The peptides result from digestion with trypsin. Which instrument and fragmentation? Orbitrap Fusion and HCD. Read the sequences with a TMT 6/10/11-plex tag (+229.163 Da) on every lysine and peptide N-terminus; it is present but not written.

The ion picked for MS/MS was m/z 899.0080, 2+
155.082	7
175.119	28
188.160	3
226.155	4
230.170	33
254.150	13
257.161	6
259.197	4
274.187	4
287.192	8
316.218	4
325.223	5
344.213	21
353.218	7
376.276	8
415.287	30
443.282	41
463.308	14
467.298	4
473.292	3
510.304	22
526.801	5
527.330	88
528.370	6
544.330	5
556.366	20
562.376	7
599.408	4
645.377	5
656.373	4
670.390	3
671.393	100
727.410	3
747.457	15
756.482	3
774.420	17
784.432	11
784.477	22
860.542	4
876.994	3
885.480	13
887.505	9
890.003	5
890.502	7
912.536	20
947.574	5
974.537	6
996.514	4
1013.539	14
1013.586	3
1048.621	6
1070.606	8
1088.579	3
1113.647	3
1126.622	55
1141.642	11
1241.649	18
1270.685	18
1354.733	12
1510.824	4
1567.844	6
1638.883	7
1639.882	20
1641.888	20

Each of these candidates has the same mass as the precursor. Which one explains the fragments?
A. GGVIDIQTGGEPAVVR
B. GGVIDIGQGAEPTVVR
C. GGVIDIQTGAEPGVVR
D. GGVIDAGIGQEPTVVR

C, i.e. GGVIDIQTGAEPGVVR.

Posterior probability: 0.99
Fragment matches:
y1	175.119
y2	274.187
y5	527.330
y6	656.373
y7	727.410
y8	784.432
y9	885.480
y10	1013.539
y11	1126.622
y12	1241.649
y13	1354.733
y15	1510.824
b1	287.192
b2	344.213
b3	443.282
b4	556.366
b5	671.393
b6	784.477
b7	912.536
b8	1013.586
b9	1070.606
b10	1141.642
b11	1270.685
y2-NH3	257.161
y5-NH3	510.304
y10-NH3	996.514
a1	259.197
a2	316.218
a3	415.287
a4	528.370
a6	756.482
a10	1113.647
precursor-H2O^2	890.003
precursor-NH3^2	890.502
int(PG)	155.082
int(PGV)	254.150
int(PGVV)	353.218
whole tag	230.170